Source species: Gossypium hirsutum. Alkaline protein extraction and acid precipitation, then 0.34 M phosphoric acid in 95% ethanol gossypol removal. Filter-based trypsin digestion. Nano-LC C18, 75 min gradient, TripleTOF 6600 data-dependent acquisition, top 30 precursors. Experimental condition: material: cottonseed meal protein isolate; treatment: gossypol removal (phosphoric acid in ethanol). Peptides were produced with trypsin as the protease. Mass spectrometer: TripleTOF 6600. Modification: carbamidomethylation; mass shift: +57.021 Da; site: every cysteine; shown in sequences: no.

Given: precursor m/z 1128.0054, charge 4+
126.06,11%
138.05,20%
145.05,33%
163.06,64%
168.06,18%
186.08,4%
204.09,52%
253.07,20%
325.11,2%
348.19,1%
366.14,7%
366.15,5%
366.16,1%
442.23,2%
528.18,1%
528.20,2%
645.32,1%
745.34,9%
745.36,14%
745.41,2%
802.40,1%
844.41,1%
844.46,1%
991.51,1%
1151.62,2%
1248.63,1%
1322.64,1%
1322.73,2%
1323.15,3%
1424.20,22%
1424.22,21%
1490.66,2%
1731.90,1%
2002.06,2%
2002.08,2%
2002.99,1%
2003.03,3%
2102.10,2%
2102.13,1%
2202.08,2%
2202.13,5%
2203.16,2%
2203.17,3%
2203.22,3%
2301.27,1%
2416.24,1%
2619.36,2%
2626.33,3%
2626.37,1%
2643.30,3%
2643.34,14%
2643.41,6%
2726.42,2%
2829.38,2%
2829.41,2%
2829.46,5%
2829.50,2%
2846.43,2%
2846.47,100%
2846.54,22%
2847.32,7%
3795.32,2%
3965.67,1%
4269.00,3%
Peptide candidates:
1. DIN(+1864.63)VTVSALQLNQGSIFVPHYNSK [90%]
Formula: C188H302N34O92 | Monoisotopic mass: 4507.9998 Da | Matched intensity: 29% | Cleavages seen: 11 of 23 | Precursor neutral mass: 4507.992 Da
Assignments: 138.05 ox HexNAc fragment; 168.06 ox HexNAc-2H2O; 186.08 ox HexNAc-H2O; 204.09 ox HexNAc; 348.19 y3+; 366.14 ox HexHexNAc; 442.23 b4+; 528.18 ox Hex2HexNAc; 745.36 y6+; 802.40 y14++; 844.41 Y4++++; 991.51 y8+; 1151.62 y21++; 1248.63 y11+; 1424.22 Y1++; 1731.90 y15+; 2003.03 y18+; 2102.10 y19+; 2203.16 y20+; 2416.24 y22+